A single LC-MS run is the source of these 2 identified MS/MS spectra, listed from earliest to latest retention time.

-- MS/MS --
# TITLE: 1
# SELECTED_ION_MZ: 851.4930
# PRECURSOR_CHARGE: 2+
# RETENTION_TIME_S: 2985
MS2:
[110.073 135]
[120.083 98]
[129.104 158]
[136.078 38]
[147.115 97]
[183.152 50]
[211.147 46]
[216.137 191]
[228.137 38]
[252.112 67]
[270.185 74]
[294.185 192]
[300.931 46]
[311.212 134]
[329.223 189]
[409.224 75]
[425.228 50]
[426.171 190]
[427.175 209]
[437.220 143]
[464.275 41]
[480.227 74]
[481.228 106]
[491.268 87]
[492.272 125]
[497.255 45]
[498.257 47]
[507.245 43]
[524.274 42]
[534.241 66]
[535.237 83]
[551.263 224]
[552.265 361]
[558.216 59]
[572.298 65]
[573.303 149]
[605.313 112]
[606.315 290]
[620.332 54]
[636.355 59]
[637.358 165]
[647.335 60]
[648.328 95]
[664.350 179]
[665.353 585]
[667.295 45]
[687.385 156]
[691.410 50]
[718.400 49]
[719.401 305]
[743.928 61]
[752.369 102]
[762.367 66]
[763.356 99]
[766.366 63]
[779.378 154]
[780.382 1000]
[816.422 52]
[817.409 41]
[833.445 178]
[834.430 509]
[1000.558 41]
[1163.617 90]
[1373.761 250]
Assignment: SKLPIYQQIQNEIK, 90%
Precursor mass error: +14.9 ppm; Backbone bonds with an ion: 5 of 13; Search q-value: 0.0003; Species: Brochothrix thermosphacta
Fragment ions: 129.104 is y1-H2O, 136.078 is imm(Y), 147.115 is y1, 216.137 is b2, 311.212 is b3-H2O, 329.223 is b3, 492.272 is y8-NH3 2+, 687.385 is y11 2+, 743.928 is y12 2+, 1000.558 is y8, 1163.617 is y9, 1373.761 is y11

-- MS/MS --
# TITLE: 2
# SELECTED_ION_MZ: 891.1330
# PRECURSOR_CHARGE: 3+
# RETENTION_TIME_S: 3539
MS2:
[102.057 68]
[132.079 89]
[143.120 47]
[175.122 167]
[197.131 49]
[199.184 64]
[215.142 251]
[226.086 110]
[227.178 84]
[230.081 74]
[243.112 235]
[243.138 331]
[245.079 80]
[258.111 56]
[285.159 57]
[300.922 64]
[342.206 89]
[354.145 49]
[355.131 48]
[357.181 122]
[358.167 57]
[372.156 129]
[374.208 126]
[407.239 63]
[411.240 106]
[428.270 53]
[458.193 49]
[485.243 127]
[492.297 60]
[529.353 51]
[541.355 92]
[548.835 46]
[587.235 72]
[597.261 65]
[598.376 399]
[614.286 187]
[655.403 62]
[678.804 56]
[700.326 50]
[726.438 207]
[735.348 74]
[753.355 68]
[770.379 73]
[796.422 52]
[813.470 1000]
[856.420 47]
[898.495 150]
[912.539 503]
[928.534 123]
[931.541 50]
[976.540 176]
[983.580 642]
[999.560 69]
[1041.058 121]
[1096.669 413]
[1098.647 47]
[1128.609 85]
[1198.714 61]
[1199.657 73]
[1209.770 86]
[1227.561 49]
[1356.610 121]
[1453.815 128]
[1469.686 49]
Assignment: IENQEGVDNIDEILKISDGLMVAR, 85%
Precursor mass error: +8.9 ppm; Backbone bonds with an ion: 9 of 23; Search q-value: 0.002
Fragment ions: 102.057 is imm(E), 175.122 is y1, 215.142 is a2, 243.138 is b2, 357.181 is b3, 485.243 is b4, 597.261 is b5-NH3, 614.286 is b5, 753.355 is b7-NH3, 770.379 is b7, 1227.561 is b11, 1356.610 is b12, 1469.686 is b13

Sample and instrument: The sample: material: bacterial cells; medium: meat simulation medium; time: exponential growth phase. Digestion: trypsin. Fragmentation was carried out by HCD, with Q Exactive HF-X as the instrument.